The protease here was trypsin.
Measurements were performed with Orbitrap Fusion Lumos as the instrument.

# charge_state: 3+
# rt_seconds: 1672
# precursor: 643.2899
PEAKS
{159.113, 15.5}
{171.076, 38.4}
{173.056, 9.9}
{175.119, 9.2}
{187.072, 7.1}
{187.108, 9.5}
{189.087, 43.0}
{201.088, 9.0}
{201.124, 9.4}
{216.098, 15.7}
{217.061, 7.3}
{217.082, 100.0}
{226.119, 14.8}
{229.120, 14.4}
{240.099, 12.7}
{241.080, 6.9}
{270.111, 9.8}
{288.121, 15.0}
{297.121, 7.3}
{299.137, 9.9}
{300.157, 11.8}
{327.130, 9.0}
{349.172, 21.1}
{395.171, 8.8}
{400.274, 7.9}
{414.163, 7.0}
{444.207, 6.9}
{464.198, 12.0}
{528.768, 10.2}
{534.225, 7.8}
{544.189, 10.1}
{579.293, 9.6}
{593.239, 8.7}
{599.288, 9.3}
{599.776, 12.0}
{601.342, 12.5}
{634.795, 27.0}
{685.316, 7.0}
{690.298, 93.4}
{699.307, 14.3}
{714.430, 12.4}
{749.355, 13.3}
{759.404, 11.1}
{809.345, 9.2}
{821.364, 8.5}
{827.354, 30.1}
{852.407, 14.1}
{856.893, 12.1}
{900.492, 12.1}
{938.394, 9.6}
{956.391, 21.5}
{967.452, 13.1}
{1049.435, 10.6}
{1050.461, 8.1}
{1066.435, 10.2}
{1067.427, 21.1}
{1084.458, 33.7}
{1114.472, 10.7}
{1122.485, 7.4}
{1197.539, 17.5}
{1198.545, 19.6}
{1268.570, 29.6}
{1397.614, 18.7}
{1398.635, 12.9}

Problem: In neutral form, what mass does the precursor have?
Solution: That works out to 1926.848 Da: (m/z − 1.00728) × 3.

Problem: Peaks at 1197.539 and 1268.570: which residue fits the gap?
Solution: The spacing of 71.031 matches alanine (A), whose residue mass is 71.037.

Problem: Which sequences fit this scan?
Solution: {"TN(deam)AGSVEAIQEHPEDSN(deam)K": "90%"}

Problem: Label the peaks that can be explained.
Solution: 349.172 = y3 | 464.198 = y4 | 593.239 = y5 | 297.121 = y5^2 | 690.298 = y6 | 827.354 = y7 | 956.391 = y8 | 1084.458 = y9 | 1197.539 = y10 | 1268.570 = y11 | 634.795 = y11^2 | 1397.614 = y12 | 699.307 = y12^2 | 217.082 = b2 | 288.121 = b3 | 809.345 = y7-H2O | 938.394 = y8-H2O | 1066.435 = y9-H2O | 1067.427 = y9-NH3 | 534.225 = y9-NH3^2 | 270.111 = b3-H2O | 327.130 = b4-H2O | 414.163 = b5-H2O | 189.087 = a2 | 159.113 = int SV-CO | 187.072 = int N(deam)A | 187.108 = int SV | 201.088 = int EA | 201.124 = int VE-CO | 216.098 = int AGS | 229.120 = int VE | 300.157 = int VEA | 544.189 = int PEDSN(deam) | 1198.545 = y10 iso1